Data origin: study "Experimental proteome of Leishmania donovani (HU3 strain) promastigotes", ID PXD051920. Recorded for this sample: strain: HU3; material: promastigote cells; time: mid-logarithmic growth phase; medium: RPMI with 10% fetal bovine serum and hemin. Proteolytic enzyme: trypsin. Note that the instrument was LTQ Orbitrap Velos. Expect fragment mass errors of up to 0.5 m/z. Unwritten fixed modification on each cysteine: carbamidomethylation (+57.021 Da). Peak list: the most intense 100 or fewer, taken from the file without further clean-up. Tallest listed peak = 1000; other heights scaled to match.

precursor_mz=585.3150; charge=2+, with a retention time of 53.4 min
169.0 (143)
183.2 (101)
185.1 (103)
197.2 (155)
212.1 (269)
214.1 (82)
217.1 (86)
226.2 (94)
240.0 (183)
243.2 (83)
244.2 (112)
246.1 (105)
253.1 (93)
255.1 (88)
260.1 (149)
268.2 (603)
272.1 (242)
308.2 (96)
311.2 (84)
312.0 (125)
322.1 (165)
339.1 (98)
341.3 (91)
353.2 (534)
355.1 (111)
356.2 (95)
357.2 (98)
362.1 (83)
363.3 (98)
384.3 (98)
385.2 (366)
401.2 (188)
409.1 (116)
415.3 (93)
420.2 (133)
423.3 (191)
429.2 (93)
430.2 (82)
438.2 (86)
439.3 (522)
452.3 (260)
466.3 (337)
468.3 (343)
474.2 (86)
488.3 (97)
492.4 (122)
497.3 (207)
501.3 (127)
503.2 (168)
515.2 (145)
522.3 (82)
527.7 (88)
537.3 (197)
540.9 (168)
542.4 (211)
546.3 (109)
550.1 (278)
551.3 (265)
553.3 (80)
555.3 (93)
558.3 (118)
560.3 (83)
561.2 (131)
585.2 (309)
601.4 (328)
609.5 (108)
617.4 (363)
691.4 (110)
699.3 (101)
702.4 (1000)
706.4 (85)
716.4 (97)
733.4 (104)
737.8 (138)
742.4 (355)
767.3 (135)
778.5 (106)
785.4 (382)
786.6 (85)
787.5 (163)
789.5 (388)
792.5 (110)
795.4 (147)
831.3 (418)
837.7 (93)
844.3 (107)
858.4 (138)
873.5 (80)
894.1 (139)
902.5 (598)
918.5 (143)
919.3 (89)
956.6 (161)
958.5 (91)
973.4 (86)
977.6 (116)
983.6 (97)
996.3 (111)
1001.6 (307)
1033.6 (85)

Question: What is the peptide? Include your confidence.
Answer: APVAETSEPLR
P(correct): 0.99

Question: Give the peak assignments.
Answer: 385.2 is y3; 601.4 is y5; 702.4 is y6; 831.3 is y7; 902.5 is y8; 1001.6 is y9; 169.0 is b2; 268.2 is b3; 468.3 is b5; 785.4 is b8; 497.3 is y4-NH3; 311.2 is a4

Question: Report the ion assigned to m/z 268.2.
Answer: Ion: b3. m/z: 268.2. Corresponds to the first 3 residues (APV), charge 1+.

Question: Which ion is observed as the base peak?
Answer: Ion: y6. m/z: 702.4. Corresponds to the last 6 residues (TSEPLR), charge 1+.

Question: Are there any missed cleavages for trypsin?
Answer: It has none.